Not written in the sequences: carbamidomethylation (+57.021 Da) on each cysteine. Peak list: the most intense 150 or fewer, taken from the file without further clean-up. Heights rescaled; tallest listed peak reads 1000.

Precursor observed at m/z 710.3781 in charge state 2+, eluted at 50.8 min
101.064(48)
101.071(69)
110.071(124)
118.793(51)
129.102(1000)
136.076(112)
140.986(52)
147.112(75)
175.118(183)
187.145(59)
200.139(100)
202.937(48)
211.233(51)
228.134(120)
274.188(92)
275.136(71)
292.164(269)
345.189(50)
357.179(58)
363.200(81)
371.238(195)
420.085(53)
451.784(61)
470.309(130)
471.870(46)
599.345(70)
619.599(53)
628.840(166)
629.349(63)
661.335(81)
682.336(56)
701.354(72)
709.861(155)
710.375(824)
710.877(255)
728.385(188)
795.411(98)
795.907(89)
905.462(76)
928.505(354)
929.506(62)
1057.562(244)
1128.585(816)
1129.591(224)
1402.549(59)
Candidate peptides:
* YKAESLEEVPVR: 0.99
Modified residues: none
Molecular formula: C63H102N16O21
Theoretical neutral mass: 1418.7405 Da
Precursor error: +0.8 ppm
Bond coverage: 10 of 11
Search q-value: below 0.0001
Species: Marchantia polymorpha
Identified fragments: imm(Y) = 136.076, y1 = 175.118, int KA = 200.139, y2 = 274.188, b2-NH3 = 275.136, b2 = 292.164, b3-H2O = 345.189, b3 = 363.200, y3 = 371.238, y4 = 470.309, y5 = 599.345, y11++ = 628.840, parent++ = 710.375, parent++ isotope = 710.877, y6 = 728.385, y8 = 928.505, y8 isotope = 929.506, y9 = 1057.562, y10 = 1128.585, y10 isotope = 1129.591

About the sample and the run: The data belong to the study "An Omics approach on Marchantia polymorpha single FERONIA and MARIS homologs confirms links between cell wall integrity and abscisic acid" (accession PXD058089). The sample originates from Marchantia polymorpha. Sample details: run type: fraction series; material: thallus with rhizoids; pooled conditions: Tak-1, Tak-2, Mpfer-1, Mpmri-1; extract: strong cation exchange fractionation; fraction: SCX fraction 8. Proteins were cut into peptides with trypsin. Mass spectrometer: Q Exactive Plus. Fragmentation method: HCD.